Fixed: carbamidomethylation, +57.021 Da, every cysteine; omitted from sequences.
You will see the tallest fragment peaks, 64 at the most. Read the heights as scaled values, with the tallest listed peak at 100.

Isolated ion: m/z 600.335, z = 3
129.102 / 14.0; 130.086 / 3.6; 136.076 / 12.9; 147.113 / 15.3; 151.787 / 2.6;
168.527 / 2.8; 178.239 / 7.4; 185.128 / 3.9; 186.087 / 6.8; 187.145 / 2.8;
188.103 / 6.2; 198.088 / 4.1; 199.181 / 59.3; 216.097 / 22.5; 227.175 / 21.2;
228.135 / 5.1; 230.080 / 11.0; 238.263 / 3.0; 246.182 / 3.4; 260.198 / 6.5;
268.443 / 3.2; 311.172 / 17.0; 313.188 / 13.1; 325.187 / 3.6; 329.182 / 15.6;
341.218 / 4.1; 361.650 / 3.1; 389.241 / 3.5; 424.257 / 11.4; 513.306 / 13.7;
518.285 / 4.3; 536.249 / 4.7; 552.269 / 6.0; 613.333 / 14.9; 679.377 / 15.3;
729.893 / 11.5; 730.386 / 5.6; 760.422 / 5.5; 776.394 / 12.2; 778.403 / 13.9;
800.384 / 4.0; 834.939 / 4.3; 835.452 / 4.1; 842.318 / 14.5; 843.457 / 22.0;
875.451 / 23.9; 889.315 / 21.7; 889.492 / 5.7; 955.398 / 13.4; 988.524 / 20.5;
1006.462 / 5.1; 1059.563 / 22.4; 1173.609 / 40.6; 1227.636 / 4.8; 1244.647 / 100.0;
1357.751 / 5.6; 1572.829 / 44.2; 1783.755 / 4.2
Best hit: ILNTIANAIDNKEELK (prob. 0.99)
Chemical formula: C78H135N21O27
Intensity explained: 74%
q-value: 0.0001
Assigned peaks: 147.11 = y1 +K; 260.20 = y2 +L; 389.24 = y3 +E; 518.29 = y4 +E; 760.42 = y6 +NK; 875.45 = y7 +D; 988.52 = y8 +I; 1059.56 = y9 +A; 1173.61 = y10 +N; 1244.65 = y11 +A; 1357.75 = y12 +I; 679.38 = y12^2; 729.89 = y13^2 +T; 1572.83 = y14 +N; 843.46 = y15^2 +L; 227.18 = b2 +IL; 341.22 = b3 +N; 129.10 = y1-18; 130.09 = y1-17; 1227.64 = y11-17; 778.40 = y14-17^2; 834.94 = y15-17^2; 424.26 = b4-18; 199.18 = a2; 185.13 = internal IA; 186.09 = internal AN; 188.10 = internal NT-28; 198.09 = internal NT-18; 216.10 = internal NT; 228.14 = internal LN; 311.17 = internal LNT-18; 329.18 = internal LNT

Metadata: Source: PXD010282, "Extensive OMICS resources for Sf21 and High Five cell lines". Organisms in this study: Spodoptera frugiperda and Trichoplusia ni. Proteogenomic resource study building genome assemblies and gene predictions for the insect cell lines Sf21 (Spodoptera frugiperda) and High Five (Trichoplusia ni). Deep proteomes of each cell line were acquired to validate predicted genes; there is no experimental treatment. The enzyme used for digestion was trypsin. The peak lists were processed by MaxQuant, which moves fragments of known charge to their 1+ m/z.